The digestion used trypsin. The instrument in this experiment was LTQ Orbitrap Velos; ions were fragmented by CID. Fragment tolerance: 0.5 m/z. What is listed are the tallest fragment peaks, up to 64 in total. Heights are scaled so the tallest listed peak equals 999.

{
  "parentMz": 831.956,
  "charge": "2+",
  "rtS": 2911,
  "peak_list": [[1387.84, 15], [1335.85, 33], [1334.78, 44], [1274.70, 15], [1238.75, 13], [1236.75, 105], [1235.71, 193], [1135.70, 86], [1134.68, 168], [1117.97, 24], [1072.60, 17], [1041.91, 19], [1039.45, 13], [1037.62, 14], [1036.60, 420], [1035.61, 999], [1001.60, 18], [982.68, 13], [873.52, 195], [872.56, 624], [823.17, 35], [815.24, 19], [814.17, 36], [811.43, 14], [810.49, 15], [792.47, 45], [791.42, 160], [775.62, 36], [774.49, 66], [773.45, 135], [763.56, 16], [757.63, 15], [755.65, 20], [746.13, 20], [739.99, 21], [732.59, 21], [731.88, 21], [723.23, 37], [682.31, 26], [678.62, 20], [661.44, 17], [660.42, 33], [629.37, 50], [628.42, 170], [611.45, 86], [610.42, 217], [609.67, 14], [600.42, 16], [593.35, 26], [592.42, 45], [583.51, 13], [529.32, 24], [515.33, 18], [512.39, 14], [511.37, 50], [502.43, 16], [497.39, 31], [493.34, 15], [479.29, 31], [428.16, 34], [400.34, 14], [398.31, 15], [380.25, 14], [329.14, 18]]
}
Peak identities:
502.43,y_4
660.42,y_6 +SA
872.56,y_8 +PD
1035.61,y_9 +Y
1134.68,y_10 +V
1235.71,y_11 +T
1334.78,y_12 +V
731.88,y_13++ +Q
529.32,b_5
628.42,b_6 +V
791.42,b_7 +Y
1274.70,b_12
1387.84,b_13 +I
511.37,b_5-H2O
610.42,b_6-H2O
773.45,b_7-H2O
823.17,precursor-H2O++
629.37,b_6 isotope
661.44,y_6 isotope
792.47,b_7 isotope
873.52,y_8 isotope
1036.60,y_9 isotope
1135.70,y_10 isotope
1236.75,y_11 isotope
1335.85,y_12 isotope
Possible identities:
1. ISQVTVYPDSALITR [99%]
Modified residues: none | Elemental formula: C74H123N19O24 | Monoisotopic mass: 1661.8988 Da | Explained intensity: 81% | Backbone bonds with an ion: 10 of 14 | Precursor neutral mass: 1661.897 Da | Order not fixed by the main ion series: I1-S2, P8-D9, S10-A11, T14-R15